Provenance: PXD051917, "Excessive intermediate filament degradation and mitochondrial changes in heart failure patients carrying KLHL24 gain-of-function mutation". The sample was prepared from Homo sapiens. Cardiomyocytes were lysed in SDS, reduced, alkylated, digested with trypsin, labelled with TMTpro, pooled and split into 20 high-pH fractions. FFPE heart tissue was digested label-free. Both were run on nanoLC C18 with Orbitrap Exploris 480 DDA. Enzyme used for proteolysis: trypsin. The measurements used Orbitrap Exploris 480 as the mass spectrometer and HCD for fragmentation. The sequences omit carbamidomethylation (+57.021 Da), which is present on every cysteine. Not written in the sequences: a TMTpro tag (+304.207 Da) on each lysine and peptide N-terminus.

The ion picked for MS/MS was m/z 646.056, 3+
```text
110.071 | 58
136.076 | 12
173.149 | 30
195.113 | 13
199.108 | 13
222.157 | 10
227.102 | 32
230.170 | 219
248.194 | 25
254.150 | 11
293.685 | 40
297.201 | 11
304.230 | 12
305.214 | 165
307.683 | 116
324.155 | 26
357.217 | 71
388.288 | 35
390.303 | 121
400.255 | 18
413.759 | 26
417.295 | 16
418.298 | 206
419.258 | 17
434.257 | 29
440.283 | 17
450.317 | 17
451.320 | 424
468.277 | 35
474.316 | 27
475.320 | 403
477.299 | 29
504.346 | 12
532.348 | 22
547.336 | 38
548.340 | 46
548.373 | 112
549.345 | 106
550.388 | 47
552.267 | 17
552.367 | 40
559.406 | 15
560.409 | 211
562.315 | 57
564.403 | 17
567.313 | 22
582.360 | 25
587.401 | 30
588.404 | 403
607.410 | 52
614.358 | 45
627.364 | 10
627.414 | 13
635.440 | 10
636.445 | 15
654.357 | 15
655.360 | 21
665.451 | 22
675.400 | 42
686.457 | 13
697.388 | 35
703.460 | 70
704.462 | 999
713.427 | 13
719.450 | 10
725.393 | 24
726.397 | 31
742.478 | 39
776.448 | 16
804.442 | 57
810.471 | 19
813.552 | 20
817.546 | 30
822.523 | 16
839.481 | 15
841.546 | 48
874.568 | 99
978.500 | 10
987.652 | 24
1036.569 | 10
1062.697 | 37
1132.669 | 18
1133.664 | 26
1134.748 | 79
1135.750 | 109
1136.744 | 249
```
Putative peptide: ATHVIMNSLITK (very likely)
Formula: C74[13C]14H152N18[15N]4O23S
Theoretical neutral mass: 1935.1472 Da
Matched intensity: 17%
Bonds covered: 7 of 11
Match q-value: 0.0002
Observed mass: 1935.146 Da
Ions assigned: 110.071 (Imm-H) | 305.214 (intact tag) | 307.683 (b3++) | 357.217 (b4++) | 413.759 (b5++) | 451.320 (y1) | 477.299 (b2) | 552.367 (y2) | 614.358 (b3) | 665.451 (y3) | 713.427 (b4)
Likely co-fragmented peptide: IGIPGVK, 2+, precursor 646.43. Ions: 475.320 (b2) | 550.388 (y2) | 588.404 (b3) | 607.410 (y3) | 704.462 (y4) | 742.478 (b5) | 817.546 (y5) | 841.546 (b6) | 874.568 (y6)